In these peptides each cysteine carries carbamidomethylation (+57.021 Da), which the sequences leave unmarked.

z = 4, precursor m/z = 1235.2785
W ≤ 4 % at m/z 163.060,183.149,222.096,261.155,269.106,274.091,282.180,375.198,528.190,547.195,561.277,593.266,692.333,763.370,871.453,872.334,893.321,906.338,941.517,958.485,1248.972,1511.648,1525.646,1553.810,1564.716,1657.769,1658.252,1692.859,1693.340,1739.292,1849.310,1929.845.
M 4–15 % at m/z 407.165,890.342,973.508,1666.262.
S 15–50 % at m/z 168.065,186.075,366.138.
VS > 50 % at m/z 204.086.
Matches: not identified
Observed mass: 4937.085 Da

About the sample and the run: Digested with trypsin. The data were collected using HCD fragmentation.